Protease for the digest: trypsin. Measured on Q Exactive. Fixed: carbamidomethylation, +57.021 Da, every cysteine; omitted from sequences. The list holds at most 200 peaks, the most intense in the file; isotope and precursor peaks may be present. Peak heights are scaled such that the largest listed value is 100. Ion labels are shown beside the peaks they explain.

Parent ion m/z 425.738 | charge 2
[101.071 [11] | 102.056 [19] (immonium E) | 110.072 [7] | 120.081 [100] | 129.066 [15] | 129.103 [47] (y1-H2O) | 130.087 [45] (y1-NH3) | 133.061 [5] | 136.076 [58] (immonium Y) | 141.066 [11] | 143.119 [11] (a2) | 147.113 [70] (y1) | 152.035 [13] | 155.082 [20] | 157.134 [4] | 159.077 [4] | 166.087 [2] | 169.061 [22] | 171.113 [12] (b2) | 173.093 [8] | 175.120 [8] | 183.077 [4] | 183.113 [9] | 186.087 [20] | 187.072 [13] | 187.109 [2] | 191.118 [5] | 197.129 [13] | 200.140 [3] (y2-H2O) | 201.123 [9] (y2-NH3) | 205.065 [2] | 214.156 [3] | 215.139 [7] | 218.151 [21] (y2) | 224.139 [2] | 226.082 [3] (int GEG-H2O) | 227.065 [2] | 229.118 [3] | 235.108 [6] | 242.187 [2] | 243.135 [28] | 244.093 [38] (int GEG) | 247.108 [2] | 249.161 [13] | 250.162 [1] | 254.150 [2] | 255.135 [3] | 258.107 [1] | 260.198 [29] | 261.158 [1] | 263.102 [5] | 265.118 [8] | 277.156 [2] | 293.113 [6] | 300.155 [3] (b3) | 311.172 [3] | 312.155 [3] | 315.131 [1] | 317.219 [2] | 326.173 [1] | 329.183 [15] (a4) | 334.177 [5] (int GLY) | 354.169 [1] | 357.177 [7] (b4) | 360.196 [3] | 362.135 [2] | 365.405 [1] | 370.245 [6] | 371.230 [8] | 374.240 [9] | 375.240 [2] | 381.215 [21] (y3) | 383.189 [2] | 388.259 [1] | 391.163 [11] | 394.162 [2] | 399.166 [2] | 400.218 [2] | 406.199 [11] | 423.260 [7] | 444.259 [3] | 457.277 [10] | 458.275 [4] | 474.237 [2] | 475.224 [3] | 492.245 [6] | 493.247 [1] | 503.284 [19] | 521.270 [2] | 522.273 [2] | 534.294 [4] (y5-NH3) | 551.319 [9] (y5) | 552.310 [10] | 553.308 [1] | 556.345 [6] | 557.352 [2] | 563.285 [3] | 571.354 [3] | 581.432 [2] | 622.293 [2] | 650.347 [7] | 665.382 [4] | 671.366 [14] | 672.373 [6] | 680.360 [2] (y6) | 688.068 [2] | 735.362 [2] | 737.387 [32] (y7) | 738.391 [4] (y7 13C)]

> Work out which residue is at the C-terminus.
Lysine (K).

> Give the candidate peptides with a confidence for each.
IGEGLYAK (0.99)

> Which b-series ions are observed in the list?
b2, b3 and b4.